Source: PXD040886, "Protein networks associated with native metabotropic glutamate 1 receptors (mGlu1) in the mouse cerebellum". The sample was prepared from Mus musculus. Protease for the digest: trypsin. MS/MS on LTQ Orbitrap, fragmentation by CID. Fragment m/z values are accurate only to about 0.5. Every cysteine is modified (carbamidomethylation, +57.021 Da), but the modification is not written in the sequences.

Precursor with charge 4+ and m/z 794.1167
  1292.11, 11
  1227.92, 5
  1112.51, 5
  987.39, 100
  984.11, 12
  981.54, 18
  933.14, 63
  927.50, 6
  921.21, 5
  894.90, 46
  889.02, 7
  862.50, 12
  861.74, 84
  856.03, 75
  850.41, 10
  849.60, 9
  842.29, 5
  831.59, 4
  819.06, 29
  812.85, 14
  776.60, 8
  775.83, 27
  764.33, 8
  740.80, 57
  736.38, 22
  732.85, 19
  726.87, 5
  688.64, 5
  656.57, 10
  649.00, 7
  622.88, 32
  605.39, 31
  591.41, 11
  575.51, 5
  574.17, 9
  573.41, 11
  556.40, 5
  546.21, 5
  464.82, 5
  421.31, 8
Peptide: TLYNVEEEDNTPSTHFSPPSSPSM(ox)VVHR (good)
Calculated monoisotopic mass: 3172.4408 Da | Backbone bonds with an ion: 13 of 27 | Species: Mus musculus | Precursor neutral mass: 3172.438 Da | Order taken from the database: T1-L2, Y3-N4, D9-N10, P12-F16, P19-S20, P22-R28
Annotation: y7 2+ at 421.31; y8 2+ at 464.82; y10 at 1112.51; y11 2+ at 605.39; y12 2+ at 649.00; y17 3+ at 622.88; y18 2+ at 984.11; y18 3+ at 656.57; y20 3+ at 732.85; y21 3+ at 775.83; y22 2+ at 1227.92; y22 3+ at 819.06; y23 2+ at 1292.11; y23 3+ at 861.74; y24 3+ at 894.90; y26 3+ at 987.39; b5 at 591.41; b7 at 849.60; y22-H2O 3+ at 812.85; b5-H2O at 573.41; y25 3+ or y17 2+ at 933.14